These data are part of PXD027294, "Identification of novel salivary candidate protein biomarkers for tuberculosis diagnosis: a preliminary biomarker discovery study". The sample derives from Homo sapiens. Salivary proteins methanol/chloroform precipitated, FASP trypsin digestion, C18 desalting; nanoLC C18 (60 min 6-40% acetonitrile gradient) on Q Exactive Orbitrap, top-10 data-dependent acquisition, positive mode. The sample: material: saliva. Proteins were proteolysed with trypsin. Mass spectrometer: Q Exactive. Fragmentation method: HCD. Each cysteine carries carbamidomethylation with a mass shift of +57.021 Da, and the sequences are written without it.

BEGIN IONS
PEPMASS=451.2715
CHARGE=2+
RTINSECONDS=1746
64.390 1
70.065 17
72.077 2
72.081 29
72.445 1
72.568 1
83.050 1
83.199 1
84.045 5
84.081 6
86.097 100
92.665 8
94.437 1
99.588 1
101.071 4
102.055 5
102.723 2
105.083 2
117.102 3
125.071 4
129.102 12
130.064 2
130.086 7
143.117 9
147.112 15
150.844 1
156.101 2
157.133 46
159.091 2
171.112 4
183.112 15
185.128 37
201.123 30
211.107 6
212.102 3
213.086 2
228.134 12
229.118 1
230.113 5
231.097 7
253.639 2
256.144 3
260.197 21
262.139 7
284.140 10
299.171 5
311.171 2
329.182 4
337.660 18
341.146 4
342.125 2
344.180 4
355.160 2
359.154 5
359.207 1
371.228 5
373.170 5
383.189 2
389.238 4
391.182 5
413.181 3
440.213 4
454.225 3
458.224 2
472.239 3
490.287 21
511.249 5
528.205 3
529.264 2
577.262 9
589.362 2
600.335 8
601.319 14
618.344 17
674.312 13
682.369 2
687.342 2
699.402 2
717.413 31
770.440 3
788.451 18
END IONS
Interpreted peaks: y1 +K = 147.11, y2 +L = 260.20, y3 +E = 389.24, y4 +T = 490.29, y5 +Q = 618.34, y6 +V = 717.41, y6^2 = 359.21, y7 +A = 788.45, b2 +LA = 185.13, y1-18 = 129.10, y1-17 = 130.09, y3-18 = 371.23, y5-18 = 600.34, y5-17 = 601.32, y6-18 = 699.40, y7-18 = 770.44, a2 = 157.13, AV-28 internal = 143.12, AV internal = 171.11, QT-18 internal = 212.10, TE-18 internal = 213.09, VQ internal = 228.13, QT internal = 230.11, TE internal = 231.10, AVQ internal = 299.17, VQT-18 internal = 311.17, VQT internal = 329.18, QTE-18 internal = 341.15, TEL internal = 344.18, QTE internal = 359.15, VQTE internal = 458.22, QTEL internal = 472.24, Imm-V = 72.08, Imm-E-18 = 84.05, Imm-K-17 = 84.08, Imm-L/I = 86.10, Imm-Q = 101.07, Imm-E = 102.06
Peptide call: LAVQTELK
Confidence in the match: 0.99
Formula: C40H72N10O13 | Theoretical neutral mass: 900.5280 Da | Precursor mass error: +0.5 ppm | Share of listed intensity explained: 69% | Bonds covered: 7 of 7 | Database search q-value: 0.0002 | From protein: Prolactin-inducible protein (PIP, P12273) | Position in protein: 56-63 | Termini: one end was not made by the enzyme | Residues the ladder does not order: none